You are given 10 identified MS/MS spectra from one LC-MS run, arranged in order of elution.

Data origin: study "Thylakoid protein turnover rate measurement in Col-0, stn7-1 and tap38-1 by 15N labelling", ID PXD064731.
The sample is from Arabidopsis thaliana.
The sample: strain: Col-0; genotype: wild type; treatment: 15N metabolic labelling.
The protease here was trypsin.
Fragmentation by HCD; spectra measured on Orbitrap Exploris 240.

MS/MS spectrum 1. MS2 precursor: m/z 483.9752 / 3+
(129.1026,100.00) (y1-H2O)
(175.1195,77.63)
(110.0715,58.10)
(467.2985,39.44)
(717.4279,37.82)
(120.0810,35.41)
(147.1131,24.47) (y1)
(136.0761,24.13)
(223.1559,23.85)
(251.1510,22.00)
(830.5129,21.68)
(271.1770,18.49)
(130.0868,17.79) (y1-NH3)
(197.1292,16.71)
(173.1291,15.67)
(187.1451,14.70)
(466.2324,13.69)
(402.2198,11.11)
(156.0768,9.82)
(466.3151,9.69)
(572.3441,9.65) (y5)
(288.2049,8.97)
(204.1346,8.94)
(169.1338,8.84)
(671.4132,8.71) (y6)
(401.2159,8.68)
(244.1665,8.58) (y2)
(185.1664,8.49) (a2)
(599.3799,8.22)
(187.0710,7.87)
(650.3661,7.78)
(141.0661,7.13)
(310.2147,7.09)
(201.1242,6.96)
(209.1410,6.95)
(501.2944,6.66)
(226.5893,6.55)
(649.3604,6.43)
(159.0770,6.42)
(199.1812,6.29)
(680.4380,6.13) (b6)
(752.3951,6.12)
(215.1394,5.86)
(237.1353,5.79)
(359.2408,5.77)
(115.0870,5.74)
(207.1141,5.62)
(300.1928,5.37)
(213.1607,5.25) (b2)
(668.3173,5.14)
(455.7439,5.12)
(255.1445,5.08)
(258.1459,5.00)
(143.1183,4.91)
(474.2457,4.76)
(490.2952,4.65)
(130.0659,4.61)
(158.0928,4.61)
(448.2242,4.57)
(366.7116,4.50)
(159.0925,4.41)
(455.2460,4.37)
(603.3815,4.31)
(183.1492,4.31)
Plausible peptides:
#1 VIKPELVVAEKPK (prob. 0.90)
Calculated mass: 1448.8967 Da; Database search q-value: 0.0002

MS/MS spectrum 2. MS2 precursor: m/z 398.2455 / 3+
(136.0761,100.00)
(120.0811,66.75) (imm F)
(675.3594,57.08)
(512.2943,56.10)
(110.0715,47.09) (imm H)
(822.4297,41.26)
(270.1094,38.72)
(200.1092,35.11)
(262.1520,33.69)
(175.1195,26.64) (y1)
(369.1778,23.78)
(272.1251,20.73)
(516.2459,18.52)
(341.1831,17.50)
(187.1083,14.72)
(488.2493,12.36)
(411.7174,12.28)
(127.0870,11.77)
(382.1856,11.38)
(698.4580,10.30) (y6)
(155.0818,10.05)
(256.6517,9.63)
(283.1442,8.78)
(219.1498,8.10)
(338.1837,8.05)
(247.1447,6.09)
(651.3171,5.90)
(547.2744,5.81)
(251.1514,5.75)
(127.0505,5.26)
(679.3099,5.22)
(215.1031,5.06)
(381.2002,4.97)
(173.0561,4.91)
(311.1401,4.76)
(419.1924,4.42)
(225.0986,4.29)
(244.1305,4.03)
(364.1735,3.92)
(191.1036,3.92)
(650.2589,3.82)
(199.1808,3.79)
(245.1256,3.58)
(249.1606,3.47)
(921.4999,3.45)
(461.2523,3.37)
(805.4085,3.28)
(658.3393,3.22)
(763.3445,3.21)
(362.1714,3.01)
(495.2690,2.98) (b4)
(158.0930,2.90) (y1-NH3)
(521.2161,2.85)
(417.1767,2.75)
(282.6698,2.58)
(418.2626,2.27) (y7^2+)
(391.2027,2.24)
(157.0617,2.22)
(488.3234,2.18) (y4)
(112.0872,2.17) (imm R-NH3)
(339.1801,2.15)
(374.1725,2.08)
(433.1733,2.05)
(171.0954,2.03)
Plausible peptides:
#1 LPFHPITIVR (prob. 0.90)
Calculated mass: 1191.7128 Da; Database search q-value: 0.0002

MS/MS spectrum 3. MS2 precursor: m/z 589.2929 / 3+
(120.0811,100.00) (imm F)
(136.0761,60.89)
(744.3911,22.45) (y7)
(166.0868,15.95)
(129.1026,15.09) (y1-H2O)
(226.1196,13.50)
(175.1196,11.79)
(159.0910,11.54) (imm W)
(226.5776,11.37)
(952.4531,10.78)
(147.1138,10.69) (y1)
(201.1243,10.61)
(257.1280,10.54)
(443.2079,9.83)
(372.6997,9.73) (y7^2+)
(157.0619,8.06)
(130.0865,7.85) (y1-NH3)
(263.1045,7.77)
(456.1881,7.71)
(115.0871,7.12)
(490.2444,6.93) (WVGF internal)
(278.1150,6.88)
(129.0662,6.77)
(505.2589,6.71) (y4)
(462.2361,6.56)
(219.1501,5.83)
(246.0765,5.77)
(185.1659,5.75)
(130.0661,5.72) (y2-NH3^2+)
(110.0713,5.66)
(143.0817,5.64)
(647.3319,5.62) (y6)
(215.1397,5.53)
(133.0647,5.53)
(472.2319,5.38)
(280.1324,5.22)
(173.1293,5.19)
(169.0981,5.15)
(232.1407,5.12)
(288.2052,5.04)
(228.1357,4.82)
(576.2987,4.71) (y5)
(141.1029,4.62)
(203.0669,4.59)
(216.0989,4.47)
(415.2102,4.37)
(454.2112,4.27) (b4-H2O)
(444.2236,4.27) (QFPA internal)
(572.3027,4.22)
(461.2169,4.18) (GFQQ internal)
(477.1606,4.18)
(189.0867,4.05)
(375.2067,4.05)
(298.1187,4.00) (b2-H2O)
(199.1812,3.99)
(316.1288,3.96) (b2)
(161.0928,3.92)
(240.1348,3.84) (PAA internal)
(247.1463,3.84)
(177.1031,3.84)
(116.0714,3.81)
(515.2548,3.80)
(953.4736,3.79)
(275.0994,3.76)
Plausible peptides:
#1 EWVGFQQFPAATQEK (prob. 0.90)
Calculated mass: 1764.8471 Da; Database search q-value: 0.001

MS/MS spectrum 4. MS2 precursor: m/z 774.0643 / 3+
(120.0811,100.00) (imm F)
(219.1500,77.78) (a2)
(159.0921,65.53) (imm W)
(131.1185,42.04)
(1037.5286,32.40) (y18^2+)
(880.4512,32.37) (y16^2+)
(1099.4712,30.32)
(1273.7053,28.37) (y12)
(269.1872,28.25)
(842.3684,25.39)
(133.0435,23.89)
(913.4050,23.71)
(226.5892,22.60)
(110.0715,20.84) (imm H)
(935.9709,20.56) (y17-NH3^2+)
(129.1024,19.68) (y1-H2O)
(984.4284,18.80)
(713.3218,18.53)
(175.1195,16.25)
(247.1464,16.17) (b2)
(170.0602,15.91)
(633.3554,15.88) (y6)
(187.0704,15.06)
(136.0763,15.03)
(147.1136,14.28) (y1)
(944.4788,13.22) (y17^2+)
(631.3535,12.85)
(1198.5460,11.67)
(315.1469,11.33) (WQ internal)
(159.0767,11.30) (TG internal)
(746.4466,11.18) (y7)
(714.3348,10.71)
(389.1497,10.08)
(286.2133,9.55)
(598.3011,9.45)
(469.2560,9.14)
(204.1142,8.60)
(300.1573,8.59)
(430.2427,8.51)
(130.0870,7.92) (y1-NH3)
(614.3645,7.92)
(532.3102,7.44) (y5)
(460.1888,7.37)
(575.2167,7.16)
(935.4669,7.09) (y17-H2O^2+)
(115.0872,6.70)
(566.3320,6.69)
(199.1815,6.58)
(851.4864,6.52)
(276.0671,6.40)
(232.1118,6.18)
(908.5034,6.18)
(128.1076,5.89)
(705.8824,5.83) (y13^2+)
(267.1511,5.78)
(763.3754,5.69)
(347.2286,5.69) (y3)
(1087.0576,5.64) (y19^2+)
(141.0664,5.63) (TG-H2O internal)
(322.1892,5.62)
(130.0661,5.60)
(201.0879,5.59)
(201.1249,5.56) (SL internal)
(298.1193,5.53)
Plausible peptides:
#1 FVWQSFDHPTDTLLTGQSLK (prob. 0.99)
Calculated mass: 2319.1535 Da; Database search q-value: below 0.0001

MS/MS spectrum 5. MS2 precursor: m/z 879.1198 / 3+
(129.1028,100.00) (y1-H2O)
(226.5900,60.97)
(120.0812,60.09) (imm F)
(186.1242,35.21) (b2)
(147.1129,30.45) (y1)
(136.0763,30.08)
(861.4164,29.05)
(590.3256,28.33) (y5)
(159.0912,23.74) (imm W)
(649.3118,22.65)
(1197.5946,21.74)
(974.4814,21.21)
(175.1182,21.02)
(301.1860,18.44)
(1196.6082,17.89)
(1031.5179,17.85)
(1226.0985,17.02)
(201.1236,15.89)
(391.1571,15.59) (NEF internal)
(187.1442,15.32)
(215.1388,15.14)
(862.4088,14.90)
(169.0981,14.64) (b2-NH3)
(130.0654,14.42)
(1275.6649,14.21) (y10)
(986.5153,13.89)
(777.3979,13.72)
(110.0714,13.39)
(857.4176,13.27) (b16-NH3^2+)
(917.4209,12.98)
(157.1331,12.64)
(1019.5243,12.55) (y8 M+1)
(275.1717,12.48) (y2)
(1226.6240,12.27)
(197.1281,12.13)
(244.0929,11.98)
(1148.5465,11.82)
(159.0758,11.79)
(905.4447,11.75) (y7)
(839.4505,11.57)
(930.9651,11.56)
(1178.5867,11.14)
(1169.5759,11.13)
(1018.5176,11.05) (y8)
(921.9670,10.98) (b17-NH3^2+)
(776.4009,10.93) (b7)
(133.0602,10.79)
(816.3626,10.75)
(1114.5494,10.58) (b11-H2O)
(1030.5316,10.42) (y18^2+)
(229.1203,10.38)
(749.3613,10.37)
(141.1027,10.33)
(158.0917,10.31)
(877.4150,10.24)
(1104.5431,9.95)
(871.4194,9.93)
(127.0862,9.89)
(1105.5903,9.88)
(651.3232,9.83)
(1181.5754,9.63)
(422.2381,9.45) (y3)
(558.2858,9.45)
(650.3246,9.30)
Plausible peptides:
#1 GKNEFLSGVAEEVKEIEWPAFQK (prob. 0.90)
Calculated mass: 2634.3330 Da; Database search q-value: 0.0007

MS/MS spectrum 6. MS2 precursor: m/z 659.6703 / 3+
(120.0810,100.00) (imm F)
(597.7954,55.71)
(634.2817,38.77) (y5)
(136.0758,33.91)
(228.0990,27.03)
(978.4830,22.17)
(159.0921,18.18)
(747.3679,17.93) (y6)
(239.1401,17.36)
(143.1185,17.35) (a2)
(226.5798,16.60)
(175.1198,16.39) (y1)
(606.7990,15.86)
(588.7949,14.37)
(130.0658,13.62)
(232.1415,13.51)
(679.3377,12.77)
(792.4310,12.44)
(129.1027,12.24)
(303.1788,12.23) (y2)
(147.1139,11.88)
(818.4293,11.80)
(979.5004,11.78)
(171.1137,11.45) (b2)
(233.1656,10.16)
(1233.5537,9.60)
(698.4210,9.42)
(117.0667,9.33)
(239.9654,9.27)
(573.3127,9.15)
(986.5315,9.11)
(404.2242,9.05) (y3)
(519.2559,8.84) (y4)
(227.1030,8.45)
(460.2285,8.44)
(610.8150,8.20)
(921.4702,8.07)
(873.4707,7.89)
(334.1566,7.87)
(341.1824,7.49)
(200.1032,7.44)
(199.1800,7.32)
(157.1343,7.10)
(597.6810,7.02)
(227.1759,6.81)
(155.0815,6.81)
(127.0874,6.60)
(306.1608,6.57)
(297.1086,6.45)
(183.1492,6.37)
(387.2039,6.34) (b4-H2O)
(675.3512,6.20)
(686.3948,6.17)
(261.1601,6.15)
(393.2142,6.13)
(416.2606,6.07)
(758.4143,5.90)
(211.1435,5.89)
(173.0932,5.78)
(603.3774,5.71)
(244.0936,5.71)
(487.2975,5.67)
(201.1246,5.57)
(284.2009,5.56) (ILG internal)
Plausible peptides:
#1 GLFSLILGDENAIDDTQR (prob. 0.90)
Calculated mass: 1975.9851 Da; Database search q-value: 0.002

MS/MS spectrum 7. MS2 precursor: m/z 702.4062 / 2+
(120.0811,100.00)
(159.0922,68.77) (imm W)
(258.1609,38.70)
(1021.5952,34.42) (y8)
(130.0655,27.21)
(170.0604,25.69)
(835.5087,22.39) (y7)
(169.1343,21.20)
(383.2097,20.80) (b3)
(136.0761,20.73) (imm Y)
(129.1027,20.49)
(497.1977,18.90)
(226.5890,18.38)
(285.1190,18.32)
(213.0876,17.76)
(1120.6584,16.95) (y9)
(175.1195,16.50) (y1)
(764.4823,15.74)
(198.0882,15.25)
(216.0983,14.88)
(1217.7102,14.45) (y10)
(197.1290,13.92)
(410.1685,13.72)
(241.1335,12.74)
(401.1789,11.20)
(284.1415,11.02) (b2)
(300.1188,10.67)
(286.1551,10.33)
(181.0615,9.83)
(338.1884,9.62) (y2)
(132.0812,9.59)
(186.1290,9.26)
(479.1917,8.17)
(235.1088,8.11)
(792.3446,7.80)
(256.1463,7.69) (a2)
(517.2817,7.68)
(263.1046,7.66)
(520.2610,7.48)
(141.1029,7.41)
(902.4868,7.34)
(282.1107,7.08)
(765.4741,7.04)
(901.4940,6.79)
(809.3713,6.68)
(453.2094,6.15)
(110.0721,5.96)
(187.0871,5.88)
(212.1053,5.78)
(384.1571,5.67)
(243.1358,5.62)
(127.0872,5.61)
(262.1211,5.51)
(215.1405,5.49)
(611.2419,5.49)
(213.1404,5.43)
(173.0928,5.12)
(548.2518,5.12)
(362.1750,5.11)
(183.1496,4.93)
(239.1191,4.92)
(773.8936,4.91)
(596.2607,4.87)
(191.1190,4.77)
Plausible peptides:
#1 WPVWASLLLYR (prob. 0.90)
Calculated mass: 1402.7761 Da; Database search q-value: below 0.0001

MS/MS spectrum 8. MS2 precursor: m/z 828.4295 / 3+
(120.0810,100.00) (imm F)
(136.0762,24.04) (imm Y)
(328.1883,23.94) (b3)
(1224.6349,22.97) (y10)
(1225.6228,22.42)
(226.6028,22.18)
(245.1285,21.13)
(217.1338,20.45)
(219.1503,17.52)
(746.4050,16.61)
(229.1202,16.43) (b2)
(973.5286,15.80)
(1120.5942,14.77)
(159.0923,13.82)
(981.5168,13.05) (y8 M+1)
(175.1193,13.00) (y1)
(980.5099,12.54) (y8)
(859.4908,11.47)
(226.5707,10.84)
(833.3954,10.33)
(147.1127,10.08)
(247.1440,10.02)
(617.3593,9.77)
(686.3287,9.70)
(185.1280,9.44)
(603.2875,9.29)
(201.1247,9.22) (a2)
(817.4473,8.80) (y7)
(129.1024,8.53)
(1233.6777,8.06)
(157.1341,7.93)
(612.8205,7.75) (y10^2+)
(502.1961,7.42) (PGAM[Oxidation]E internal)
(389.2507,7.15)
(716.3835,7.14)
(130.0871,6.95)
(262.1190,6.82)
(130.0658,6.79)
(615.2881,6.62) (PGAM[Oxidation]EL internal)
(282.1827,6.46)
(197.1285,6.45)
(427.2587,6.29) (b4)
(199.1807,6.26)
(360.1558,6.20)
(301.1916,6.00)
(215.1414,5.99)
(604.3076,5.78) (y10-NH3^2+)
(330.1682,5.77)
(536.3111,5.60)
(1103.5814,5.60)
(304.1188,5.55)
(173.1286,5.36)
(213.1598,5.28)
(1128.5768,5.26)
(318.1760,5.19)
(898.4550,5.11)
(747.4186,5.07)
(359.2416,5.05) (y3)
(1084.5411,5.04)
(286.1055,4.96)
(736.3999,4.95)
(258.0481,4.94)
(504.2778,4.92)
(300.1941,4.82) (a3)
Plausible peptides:
#1 LDVVPGAM[Oxidation]ELAFPFYTLEDAIR (prob. 0.90)
Calculated mass: 2482.2454 Da; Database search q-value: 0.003
Likely also present: FVETFASSTPALLFNLELDTLR, 3+, precursor 828.77. Ions: b2 247.1440, y3 389.2507, y4 504.2778, y6 746.4050, y7 859.4908

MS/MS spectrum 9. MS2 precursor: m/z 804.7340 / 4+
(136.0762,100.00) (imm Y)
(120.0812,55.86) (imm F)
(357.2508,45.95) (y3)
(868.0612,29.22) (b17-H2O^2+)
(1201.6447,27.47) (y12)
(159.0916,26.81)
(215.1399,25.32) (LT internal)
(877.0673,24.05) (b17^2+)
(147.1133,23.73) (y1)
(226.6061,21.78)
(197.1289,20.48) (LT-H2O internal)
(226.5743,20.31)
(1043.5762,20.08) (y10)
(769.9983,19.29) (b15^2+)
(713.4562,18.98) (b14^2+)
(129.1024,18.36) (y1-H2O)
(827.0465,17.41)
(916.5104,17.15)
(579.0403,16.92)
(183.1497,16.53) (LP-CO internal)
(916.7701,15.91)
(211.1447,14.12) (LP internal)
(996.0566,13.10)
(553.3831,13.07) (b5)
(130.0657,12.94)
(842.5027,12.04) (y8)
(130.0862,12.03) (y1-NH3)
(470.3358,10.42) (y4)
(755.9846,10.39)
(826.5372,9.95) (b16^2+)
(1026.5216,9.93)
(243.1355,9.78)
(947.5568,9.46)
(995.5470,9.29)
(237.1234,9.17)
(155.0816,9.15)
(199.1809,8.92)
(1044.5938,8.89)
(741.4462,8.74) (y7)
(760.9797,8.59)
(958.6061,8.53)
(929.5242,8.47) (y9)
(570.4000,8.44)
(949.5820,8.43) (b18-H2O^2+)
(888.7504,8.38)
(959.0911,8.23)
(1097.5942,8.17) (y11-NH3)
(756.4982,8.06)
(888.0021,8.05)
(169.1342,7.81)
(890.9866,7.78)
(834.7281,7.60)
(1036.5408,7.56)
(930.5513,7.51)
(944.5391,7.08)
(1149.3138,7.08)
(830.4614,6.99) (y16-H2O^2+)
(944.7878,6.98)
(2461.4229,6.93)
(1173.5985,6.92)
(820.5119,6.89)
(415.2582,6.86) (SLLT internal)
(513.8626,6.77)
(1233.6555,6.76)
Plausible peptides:
#1 RGLLLKFLILGGGSLLTYVSANSTGDVLPIK (prob. 0.90)
Calculated mass: 3214.8693 Da; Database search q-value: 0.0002

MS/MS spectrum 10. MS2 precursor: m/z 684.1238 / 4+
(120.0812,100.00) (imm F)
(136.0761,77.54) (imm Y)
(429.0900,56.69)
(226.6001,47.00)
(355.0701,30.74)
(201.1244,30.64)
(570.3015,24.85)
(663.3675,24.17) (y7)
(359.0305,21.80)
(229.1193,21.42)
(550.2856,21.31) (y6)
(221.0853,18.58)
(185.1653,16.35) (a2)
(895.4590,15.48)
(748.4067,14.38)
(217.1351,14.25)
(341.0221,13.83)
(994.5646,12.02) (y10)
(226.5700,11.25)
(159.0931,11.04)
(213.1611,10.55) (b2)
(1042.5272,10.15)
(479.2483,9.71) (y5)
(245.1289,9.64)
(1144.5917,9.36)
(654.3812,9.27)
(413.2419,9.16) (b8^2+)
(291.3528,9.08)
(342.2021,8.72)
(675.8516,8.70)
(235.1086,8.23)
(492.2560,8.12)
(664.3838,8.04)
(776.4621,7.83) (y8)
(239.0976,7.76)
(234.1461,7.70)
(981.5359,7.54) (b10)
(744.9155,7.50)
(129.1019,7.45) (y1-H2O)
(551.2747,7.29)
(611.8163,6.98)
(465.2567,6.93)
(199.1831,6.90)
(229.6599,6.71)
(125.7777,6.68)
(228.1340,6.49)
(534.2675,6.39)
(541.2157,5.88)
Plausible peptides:
#1 LVGLAHFSVGYIFTYAAFLIASTSGK (prob. 0.90)
Calculated mass: 2732.4578 Da; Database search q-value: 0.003